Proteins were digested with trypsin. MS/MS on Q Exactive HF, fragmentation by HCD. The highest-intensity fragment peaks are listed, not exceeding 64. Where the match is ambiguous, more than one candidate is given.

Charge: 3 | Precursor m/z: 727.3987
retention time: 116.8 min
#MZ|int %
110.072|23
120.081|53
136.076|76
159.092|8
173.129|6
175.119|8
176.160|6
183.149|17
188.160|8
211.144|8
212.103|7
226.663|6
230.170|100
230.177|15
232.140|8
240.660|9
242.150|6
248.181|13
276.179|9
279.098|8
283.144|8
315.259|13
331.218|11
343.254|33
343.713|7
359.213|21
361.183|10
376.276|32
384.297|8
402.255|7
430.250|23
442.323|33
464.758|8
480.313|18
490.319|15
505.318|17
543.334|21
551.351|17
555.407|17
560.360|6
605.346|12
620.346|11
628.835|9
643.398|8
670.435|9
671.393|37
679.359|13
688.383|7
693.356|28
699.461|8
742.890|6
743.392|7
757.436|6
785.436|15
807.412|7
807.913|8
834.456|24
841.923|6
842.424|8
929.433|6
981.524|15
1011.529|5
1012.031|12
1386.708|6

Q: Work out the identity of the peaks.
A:
y1 +K[TMT6plex]: 376.28
y2 +E: 505.32
y3 +D: 620.35
b1 +[TMT6plex]-E: 359.21
b2 +A: 430.25
b3 +L: 543.33
b4 +Q: 671.39
b5 +Y: 834.46
b6 +F: 981.52
a1: 331.22
a2: 402.26
a4: 643.40
F immonium: 120.08
Y immonium: 136.08
cleaved tag: 230.17

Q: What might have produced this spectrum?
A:
1. [TMT6plex]-EALQYFYFLRDEK[TMT6plex] (confidence 0.99)